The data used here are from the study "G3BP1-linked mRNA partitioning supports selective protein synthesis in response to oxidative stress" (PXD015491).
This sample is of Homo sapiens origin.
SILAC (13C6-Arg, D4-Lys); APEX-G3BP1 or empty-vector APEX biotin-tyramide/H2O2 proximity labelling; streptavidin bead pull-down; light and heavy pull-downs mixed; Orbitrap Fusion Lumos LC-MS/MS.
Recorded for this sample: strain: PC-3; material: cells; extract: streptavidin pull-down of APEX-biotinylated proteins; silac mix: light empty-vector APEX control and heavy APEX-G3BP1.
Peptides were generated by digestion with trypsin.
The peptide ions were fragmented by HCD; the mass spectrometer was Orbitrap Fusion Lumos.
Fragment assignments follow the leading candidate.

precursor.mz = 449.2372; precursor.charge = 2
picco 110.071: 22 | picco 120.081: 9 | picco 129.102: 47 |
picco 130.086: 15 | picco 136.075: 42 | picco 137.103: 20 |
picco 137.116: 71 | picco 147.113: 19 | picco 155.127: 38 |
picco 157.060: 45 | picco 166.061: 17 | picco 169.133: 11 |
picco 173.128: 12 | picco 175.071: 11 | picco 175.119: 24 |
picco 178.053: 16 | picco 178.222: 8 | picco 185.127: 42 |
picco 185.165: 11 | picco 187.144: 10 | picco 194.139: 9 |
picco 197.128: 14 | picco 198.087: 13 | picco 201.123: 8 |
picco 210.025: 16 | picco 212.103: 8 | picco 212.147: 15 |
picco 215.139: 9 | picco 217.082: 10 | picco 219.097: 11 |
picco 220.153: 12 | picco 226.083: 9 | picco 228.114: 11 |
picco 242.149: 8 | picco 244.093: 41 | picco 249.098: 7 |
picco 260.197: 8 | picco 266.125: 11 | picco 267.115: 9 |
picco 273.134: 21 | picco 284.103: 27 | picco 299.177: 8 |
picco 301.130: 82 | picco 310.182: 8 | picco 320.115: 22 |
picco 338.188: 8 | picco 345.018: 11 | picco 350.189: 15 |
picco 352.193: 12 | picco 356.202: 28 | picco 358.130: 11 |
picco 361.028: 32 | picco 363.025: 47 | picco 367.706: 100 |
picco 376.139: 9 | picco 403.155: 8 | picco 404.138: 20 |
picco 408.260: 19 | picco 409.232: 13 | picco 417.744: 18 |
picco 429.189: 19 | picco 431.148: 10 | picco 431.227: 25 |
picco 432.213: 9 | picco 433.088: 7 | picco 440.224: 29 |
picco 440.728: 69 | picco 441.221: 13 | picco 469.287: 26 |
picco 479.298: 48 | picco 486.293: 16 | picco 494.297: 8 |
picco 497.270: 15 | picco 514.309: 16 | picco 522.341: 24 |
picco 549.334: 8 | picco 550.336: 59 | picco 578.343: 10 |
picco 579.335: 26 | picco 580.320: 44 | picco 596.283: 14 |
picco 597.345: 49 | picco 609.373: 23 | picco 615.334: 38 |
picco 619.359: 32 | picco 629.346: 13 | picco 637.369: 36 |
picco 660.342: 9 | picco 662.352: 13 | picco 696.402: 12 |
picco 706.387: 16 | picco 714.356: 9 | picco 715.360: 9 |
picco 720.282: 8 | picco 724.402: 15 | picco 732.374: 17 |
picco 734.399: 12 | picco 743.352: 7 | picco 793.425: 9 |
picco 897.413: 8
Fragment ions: y7²⁺ at 367.706, b2 at 301.130, y1-H2O at 137.116, precursor-NH3²⁺ at 440.728, y6 at 597.345, y6-NH3 at 580.320, imm. Y at 136.075, y1 at 155.127, y4 at 356.202, y6-H2O at 579.335, y5 at 469.287, imm. H at 110.071, a2 at 273.134, b3 at 429.189, y2 at 212.147, y7 at 734.399, y2-H2O at 194.139, y4-H2O at 338.188, y3 at 299.177, b7 at 743.352
Ranking:
1. YHQIGSGK[Label:13C(6)15N(2)] (confidence 99%)
Elemental formula: C33[13C]6H60N10[15N]2O12 | Precursor mass error: +0.3 ppm | Share of listed intensity explained: 34% | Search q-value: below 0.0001 | Protein match: Heterogeneous nuclear ribonucleoprotein D-like (HNRNPDL, O14979) | Location: 295-302 | Taxon: Homo sapiens | Residues the ladder does not order: none